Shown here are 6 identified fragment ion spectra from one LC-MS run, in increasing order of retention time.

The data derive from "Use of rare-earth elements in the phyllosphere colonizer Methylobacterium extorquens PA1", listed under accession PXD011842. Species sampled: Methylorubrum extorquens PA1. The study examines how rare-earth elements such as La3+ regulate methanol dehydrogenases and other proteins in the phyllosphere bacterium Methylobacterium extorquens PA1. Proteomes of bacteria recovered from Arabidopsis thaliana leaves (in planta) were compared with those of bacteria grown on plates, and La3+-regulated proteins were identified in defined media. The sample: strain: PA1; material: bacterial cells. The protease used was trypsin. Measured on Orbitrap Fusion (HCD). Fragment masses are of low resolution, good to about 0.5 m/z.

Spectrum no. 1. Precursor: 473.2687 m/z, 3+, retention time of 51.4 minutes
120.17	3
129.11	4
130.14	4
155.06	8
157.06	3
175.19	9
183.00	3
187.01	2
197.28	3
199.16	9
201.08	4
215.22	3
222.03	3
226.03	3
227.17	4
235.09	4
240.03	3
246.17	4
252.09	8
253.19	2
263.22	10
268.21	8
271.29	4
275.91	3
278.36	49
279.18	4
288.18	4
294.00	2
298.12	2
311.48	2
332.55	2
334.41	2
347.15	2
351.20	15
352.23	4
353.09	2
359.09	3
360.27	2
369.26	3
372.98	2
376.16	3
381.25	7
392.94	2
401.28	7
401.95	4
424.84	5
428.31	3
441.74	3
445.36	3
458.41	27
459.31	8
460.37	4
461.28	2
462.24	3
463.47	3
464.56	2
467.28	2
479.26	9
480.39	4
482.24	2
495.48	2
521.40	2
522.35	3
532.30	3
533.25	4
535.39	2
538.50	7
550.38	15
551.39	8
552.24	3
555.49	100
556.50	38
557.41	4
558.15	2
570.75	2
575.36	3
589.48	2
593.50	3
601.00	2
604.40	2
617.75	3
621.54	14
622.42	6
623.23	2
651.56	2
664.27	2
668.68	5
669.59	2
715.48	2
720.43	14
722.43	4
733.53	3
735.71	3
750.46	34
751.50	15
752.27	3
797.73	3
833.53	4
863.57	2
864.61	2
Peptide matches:
1. NHVQAAELPGLLR (high, 99%)
Cleavages seen: 8 of 12
Stretches of unproven order: N1-V3, G10-L12
Annotated peaks: 175.19 y1 +R; 458.41 y4 +GLL; 555.49 y5 +P; 278.36 y5++; 668.68 y6 +L; 797.73 y7 +E; 351.20 b3 +NHV; 479.26 b4 +Q; 550.38 b5 +A; 621.54 b6 +A; 750.46 b7 +E; 863.57 b8 +L; 352.23 b3 isotope; 459.31 y4 isotope; 556.50 y5 isotope; 669.59 y6 isotope; 751.50 b7 isotope

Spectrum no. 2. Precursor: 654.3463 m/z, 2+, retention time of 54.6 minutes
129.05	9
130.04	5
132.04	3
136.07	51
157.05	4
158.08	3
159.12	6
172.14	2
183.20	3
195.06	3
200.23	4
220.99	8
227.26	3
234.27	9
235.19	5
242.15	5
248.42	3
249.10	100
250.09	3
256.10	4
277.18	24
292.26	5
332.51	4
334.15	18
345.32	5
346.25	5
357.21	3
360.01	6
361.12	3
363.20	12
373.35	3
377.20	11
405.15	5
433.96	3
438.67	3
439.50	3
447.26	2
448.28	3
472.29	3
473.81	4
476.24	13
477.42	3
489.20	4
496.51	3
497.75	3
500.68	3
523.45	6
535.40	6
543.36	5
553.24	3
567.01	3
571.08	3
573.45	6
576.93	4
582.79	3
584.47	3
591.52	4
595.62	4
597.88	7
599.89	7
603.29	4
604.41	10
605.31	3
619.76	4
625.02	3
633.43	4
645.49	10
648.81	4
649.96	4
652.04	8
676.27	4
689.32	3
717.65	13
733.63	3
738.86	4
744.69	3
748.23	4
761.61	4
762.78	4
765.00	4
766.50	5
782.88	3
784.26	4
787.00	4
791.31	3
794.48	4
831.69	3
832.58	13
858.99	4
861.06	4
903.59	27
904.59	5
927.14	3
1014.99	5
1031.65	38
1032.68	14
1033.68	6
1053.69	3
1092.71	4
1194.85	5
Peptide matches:
1. LYGAADIQIESK (high, 99%)
Cleavages seen: 7 of 11
Stretches of unproven order: L1-Y2, A5-D6, Q8-I9, S11-K12
Annotated peaks: 234.27 y2 +SK; 363.20 y3 +E; 604.41 y5 +QI; 717.65 y6 +I; 903.59 y8 +AD; 1031.65 y10 +GA; 277.18 b2 +LY; 334.15 b3 +G; 129.05 y1-H2O; 346.25 y3-NH3; 573.45 b6-H2O; 249.10 a2; 377.20 a4; 448.28 a5; 476.24 y4 or b5; 832.58 y7 or b8; 645.49 parent-H2O++; 136.07 immonium Y; 605.31 y5 isotope; 904.59 y8 isotope; 1032.68 y10 isotope

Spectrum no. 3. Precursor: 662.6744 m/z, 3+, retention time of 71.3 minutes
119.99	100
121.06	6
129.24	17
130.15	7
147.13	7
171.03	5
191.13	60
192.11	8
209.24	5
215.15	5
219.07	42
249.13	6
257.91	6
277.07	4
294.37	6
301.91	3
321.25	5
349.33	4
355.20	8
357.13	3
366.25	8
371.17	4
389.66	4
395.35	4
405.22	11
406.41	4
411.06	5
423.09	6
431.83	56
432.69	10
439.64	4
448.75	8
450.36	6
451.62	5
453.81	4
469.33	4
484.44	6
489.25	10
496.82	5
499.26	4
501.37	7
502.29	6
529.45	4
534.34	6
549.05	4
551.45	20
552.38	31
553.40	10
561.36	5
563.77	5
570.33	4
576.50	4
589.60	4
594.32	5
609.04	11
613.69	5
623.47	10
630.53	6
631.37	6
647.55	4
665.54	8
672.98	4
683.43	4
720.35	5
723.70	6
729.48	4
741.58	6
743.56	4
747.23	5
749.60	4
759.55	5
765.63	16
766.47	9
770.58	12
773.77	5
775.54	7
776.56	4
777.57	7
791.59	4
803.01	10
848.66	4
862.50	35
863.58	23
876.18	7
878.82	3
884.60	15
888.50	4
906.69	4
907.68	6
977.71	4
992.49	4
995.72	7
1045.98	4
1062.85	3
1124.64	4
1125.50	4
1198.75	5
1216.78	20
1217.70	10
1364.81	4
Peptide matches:
1. FAFEKFPGAEPTLTTAMK (high, 99%)
Cleavages seen: 11 of 17
Stretches of unproven order: F1-A2, E4-K5, P7-A9, T12-L13, A16-M17
Annotated peaks: 147.13 y1 +K; 349.33 y3 +AM; 450.36 y4 +T; 551.45 y5 +T; 765.63 y7 +TL; 862.50 y8 +P; 431.83 y8++; 1216.78 y12; 609.04 y12++; 884.60 y16++; 219.07 b2 +FA; 366.25 b3 +F; 623.47 b5 +EK; 770.58 b6 +F; 995.72 b9 +PGA; 1124.64 b10 +E; 129.24 y1-H2O; 489.25 b9-H2O++; 191.13 a2; 119.99 immonium F; 766.47 y7 isotope; 863.58 y8 isotope; 1217.70 y12 isotope

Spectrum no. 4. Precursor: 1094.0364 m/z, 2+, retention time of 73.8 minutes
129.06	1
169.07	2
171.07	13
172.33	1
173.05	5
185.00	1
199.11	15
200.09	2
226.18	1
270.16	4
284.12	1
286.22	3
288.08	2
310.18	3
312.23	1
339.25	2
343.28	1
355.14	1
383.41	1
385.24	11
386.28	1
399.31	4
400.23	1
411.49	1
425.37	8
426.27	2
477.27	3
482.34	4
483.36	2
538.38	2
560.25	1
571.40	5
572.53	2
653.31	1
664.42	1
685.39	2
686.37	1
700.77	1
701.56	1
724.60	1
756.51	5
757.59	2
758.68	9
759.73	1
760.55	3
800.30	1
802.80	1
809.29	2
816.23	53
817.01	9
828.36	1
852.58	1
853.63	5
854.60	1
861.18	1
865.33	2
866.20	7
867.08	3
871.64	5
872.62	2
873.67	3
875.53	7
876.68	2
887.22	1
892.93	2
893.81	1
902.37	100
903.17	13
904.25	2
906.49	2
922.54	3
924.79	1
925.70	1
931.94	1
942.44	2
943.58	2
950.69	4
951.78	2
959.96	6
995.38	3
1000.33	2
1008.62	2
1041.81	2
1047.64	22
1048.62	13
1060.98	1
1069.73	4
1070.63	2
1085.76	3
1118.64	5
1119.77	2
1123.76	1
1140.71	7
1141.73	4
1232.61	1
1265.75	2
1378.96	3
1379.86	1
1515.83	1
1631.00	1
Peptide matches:
1. VVADPPDDLFAPPGPKPADDPG (high, 99%)
Cleavages seen: 9 of 21
Stretches of unproven order: A3-D4, P6-D8, P12-K16, P17-D20, P21-G22
Annotated peaks: 173.05 y2 +PG; 571.40 y6; 1047.64 y11; 1118.64 y12 +A; 1265.75 y13 +F; 1378.96 y14 +L; 902.37 y18++; 995.38 y20++ +AD; 199.11 b2 +VV; 385.24 b4 +AD; 482.34 b5 +P; 922.54 b9; 1069.73 b10 +F; 1140.71 b11 +A; 171.07 a2; 386.28 b4 isotope; 483.36 b5 isotope; 572.53 y6 isotope; 1048.62 y11 isotope; 1070.63 b10 isotope; 1119.77 y12 isotope; 1141.73 b11 isotope; 1379.86 y14 isotope

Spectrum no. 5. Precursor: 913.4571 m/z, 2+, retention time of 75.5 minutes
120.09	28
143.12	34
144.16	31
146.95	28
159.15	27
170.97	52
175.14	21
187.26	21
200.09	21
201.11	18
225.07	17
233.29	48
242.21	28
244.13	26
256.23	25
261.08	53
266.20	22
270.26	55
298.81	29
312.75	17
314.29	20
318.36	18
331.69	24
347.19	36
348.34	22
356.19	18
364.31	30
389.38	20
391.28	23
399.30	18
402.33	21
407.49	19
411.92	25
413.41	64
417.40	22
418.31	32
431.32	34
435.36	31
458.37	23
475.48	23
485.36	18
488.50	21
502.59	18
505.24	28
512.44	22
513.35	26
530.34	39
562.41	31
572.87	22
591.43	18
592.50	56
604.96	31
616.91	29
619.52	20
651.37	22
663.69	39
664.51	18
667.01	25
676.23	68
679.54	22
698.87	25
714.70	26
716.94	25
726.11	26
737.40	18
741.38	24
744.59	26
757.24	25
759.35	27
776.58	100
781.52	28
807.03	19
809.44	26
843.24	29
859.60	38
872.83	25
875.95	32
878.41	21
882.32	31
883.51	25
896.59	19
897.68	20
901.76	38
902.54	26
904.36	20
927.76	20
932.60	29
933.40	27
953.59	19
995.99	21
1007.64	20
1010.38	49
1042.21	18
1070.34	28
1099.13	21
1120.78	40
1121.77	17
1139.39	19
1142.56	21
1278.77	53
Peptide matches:
1. FLSTVASGMGVLASSGADR (high, 99%)
Cleavages seen: 10 of 18
Stretches of unproven order: F1-V5, G8-M9, G10-V11, G16-D18
Annotated peaks: 175.14 y1 +R; 418.31 y4 +GAD; 505.24 y5 +S; 592.50 y6 +S; 663.69 y7 +A; 776.58 y8 +L; 932.60 y10 +GV; 1120.78 y12 +GM; 1278.77 y14 +AS; 619.52 b6; 431.32 b4-H2O; 530.34 b5-H2O; 233.29 a2; 664.51 y7 isotope; 1121.77 y12 isotope

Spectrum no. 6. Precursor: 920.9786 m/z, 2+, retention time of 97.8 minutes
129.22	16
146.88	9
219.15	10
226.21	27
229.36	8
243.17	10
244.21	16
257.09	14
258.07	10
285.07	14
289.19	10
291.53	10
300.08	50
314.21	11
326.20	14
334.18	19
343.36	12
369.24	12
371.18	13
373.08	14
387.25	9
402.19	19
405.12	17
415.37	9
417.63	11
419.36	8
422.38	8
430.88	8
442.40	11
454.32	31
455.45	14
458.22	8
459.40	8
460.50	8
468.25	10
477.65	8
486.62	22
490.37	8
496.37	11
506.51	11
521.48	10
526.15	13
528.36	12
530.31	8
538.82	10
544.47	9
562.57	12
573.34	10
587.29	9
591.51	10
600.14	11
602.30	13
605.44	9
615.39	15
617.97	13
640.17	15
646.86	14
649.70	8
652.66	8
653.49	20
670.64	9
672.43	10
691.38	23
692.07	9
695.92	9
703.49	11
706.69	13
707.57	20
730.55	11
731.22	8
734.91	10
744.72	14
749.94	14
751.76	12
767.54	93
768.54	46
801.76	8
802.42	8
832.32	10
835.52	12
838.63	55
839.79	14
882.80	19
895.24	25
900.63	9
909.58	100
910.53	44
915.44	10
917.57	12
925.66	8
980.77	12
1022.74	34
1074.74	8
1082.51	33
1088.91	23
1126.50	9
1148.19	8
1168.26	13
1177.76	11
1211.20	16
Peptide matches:
1. LDAFADWLAAPSEPLPK (high, 98%)
Cleavages seen: 7 of 16
Stretches of unproven order: L1-A3, F4-W7, P11-E13, P14-L15, P16-K17
Annotated peaks: 244.21 y2 +PK; 454.32 y4 +PL; 767.54 y7 +PSE; 838.63 y8 +A; 909.58 y9 +A; 1022.74 y10 +L; 300.08 b3 +LDA; 129.22 y1-H2O; 226.21 y2-H2O; 615.39 b6-H2O; 490.37 a5; 768.54 y7 isotope; 839.79 y8 isotope; 910.53 y9 isotope